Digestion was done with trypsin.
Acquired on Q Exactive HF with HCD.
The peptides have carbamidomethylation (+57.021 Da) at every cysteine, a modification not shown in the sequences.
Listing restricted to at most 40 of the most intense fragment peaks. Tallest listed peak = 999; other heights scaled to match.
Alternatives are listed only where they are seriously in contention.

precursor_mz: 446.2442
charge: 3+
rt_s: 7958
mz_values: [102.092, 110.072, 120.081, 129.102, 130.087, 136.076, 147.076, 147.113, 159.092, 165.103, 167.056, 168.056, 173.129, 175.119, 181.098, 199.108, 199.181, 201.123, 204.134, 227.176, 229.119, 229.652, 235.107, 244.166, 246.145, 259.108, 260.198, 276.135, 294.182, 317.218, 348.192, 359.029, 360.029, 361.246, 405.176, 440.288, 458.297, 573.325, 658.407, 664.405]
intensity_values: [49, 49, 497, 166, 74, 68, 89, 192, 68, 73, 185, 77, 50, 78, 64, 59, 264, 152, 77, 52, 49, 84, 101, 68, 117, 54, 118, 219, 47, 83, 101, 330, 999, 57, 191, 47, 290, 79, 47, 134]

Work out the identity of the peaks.
147.11 -> y1+ | 260.20 -> y2+ | 361.25 -> y3+ | 458.30 -> y4+ | 229.65 -> y4++ | 573.33 -> y5+ | 276.14 -> b2+ | 405.18 -> b3+ | 129.10 -> y1-H2O+ | 130.09 -> y1-NH3+ | 440.29 -> y4-H2O+ | 259.11 -> b2-NH3+ | 120.08 -> imm. F

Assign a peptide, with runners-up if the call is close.
1. FQEFVLDPTLK: 99%

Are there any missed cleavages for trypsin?
None.

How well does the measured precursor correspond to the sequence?
Error in ppm: +2.5 (calculated m/z 446.2431).

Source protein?
Oligomycin sensitivity conferral protein (atp-3, Q7JNG1, Caenorhabditis elegans), residues 89 to 99.